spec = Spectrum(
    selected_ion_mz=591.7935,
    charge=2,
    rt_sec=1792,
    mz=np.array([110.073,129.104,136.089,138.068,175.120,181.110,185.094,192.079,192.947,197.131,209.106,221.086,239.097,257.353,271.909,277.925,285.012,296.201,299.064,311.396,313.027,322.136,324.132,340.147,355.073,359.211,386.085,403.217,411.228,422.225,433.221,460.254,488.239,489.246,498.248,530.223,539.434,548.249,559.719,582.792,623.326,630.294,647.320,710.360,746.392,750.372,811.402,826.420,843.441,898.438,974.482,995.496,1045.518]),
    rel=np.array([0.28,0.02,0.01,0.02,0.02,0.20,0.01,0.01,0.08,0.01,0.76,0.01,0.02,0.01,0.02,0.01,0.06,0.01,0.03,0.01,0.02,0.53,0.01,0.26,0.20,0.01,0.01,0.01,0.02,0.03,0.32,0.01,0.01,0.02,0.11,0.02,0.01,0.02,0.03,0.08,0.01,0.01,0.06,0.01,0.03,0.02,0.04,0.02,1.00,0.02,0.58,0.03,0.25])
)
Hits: {"HAMPVVDSGNR": "99%"}
Mods: none | Bonds covered: 8 of 10 | Source protein: PDCD10 and GCKIII kinases-associated protein 1 (PGCKA1, Q8IY42) | Residues: 262-272 | Organism: Homo sapiens | Precursor neutral mass: 1181.572 Da
Matched peaks:
y8	843.441
b2	209.106
y9	974.482
b3-H2O	322.136
y4	433.221
immonium H	110.073
b3	340.147
y10	1045.518
a2	181.110
precursor-H2O^2	582.792
y6	647.320
y7	746.392
y8^2	422.225
b7	750.372
y1	175.120
y5	548.249
y8-NH3	826.420
PVVD internal	411.228
y6-NH3	630.294
PVV internal	296.201
PV internal	197.131

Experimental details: Sample organism: Homo sapiens. The technique used to fragment the peptides was HCD.